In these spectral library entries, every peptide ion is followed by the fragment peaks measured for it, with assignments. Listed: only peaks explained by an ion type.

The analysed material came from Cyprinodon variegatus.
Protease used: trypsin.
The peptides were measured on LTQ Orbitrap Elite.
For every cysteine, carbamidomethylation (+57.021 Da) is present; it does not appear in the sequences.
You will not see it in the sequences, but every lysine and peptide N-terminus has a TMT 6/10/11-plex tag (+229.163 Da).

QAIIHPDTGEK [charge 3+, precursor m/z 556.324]
110.071	747	immonium H
185.092	125	internal PD-CO
213.087	154	internal PD
230.171	593	intact tag
358.229	265	b1+
376.276	277	y1+
429.266	718	b2+
497.761	35	y7-H2O++
505.319	116	y2+
514.355	172	a3+
542.351	999	b3+
562.340	202	y3+
627.440	75	a4+
655.435	485	b4+
663.388	351	y4+
760.399	40	y5-H2O+
778.415	293	y5+
875.468	296	y6+
ID confidence: 0.99